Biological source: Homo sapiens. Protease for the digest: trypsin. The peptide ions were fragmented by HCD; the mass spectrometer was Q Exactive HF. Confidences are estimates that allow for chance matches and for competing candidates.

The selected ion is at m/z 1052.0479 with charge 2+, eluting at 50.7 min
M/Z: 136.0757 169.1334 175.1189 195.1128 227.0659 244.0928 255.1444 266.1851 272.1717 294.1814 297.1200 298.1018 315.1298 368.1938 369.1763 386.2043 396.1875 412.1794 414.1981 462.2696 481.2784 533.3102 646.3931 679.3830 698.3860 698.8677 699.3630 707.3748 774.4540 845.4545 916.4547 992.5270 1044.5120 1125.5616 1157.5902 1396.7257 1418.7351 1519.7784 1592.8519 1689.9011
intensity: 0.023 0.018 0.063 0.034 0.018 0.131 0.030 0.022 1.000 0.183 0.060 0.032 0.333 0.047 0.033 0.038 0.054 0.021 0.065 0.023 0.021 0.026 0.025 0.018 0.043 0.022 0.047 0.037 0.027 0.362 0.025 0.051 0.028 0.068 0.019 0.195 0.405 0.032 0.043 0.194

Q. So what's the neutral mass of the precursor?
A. Computed: 2102.081 Da. Method: (m/z − 1.00728) × 2.

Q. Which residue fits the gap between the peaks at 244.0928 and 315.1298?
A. The residue mass of alanine (A) is 71.0371, which matches the gap of 71.0370.

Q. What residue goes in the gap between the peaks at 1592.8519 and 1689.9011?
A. Gap of 97.0492 observed, consistent with residue mass 97.0528 for proline (P).

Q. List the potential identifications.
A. QDAVPPVPAALQSMPTLDPR
Estimated confidence: 0.99
Could also be: none found

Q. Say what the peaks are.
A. y1 (175.1189), int PP (195.1128), b2-NH3 (227.0659), b2 (244.0928), y2-NH3 (255.1444), y2 (272.1717), int VPP (294.1814), b3-H2O (297.1200), b3-NH3 (298.1018), b3 (315.1298), a4 (386.2043), b4-H2O (396.1875), b4 (414.1981), int PPVPA (462.2696), int PAALQ (481.2784), int PPVPAA (533.3102), y6 (698.3860), y13^2 (698.8677), b7 (707.3748), y16^2 (845.4545), y8 (916.4547), y9 (1044.5120), y10 (1157.5902), y13 (1396.7257), y15 (1592.8519), y16 (1689.9011)

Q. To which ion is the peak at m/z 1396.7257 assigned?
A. m/z 1396.7257 is due to y13, that is, the last 13 residues (PAALQSMPTLDPR), charge 1+.